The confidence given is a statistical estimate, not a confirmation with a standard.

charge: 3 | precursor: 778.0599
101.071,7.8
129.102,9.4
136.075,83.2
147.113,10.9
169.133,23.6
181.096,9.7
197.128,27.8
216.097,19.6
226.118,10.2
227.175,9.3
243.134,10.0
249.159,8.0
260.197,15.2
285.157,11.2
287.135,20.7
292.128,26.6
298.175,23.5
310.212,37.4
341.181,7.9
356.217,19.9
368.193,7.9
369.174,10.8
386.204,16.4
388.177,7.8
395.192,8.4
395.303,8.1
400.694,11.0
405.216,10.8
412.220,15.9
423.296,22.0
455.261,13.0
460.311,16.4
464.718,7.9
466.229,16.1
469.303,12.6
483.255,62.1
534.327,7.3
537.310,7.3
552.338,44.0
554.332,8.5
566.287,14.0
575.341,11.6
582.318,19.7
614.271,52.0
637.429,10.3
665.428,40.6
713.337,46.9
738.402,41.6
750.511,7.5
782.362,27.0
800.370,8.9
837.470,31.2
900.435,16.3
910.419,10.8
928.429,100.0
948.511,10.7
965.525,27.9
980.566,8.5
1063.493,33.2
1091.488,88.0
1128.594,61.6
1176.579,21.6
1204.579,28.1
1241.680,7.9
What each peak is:
y1+ +K: 147.113
y2+ +L: 260.197
y4+ +SI: 460.311
y5+ +D: 575.341
y6+ +Y: 738.402
y7+ +V: 837.470
y8+ +Q: 965.525
y9+ +Y: 1128.594
y10+ +I: 1241.680
b3+ +C[Carbamidomethyl]RA: 388.177
b5+ +PE: 614.271
b6+ +V: 713.337
b7+ +S: 800.370
b7++: 400.694
b8+ +Q: 928.429
b8++: 464.718
b9+ +Y: 1091.488
b10+ +I: 1204.579
y1-H2O+: 129.102
y8-NH3+: 948.511
b7-H2O+: 782.362
b8-H2O+: 910.419
a8+: 900.435
a9+: 1063.493
a10+: 1176.579
internal SQ: 216.097
internal IL: 227.175
internal QY: 292.128
internal QYI: 405.216
immonium Q: 101.071
immonium Y: 136.075
Likeliest peptide: C[Carbamidomethyl]RAPEVSQYIYQVYDSILK
Confidence: 99%
Alternatives: -
Calculated monoisotopic mass: 2331.1569 Da
Intensity explained: 60%
Residues whose order the peaks leave open: C1-A3, P4-E5, S16-I17

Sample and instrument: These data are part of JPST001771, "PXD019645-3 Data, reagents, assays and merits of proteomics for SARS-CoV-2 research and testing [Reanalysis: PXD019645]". Recorded for this sample: material: cells. The digesting enzyme was trypsin. Mass spectrometer: Orbitrap Fusion Lumos.